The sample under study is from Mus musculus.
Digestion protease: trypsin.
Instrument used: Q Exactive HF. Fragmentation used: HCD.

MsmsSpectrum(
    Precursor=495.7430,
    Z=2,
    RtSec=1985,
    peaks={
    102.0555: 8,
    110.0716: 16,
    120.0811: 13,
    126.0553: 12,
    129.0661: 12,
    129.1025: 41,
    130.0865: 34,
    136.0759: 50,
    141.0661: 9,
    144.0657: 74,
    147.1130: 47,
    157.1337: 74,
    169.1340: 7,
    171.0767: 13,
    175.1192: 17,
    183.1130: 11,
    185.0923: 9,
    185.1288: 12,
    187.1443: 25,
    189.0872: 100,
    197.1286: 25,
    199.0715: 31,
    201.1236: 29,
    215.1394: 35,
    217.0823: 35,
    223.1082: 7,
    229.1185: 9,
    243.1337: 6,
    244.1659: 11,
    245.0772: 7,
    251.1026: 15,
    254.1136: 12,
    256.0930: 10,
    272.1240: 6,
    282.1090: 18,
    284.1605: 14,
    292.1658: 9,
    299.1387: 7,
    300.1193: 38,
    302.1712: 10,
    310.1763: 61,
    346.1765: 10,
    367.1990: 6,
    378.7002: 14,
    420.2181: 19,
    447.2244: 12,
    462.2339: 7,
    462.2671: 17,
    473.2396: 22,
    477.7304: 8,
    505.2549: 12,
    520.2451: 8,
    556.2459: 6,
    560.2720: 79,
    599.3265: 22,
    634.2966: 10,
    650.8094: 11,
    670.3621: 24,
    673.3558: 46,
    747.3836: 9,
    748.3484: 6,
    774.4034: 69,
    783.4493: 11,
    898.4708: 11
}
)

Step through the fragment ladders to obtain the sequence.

The uncharged mass of the precursor at m/z 495.7430 (2+) is 989.471 Da.

y fragments, read from the C-terminus, starting with one water and one proton (19.018):
y1 147.1130: +128.0952 = K
y2 310.1763: +163.0633 = Y
y3 473.2396: +163.0633 = Y
y4 560.2720: +87.0324 = S
y5 673.3558: +113.0838 = L/I
y6 774.4034: +101.0476 = T
From the last y ion to the intact peptide (MH+): 216.08 = a gap that may be D + T, or E + S (this step gives no order)

These steps get as far as <gap 216.08>TLSYYK, leaving the gaps open. L stands for leucine or isoleucine, which have the same mass.

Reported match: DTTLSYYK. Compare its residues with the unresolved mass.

- DT: calculated 216.075, observed 216.08
Peptide mass: 989.471 Da (calculated).

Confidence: 99%
Matched peaks:
189.0872  a2
560.2720  y4
774.4034  y6
310.1763  y2
136.0759  imm(Y)
147.1130  y1
673.3558  y5
129.1025  y1-H2O
300.1193  b3-H2O
217.0823  b2
215.1394  int. TL
130.0865  y1-NH3
199.0715  b2-H2O
201.1236  int. LS
187.1443  int. TL-CO
197.1286  int. TL-H2O
473.2396  y3
251.1026  int. SY
284.1605  int. TLS-H2O
378.7002  y6-H2O++
183.1130  int. LS-H2O
302.1712  int. TLS
292.1658  y2-H2O
223.1082  int. SY-CO
272.1240  y4-NH3++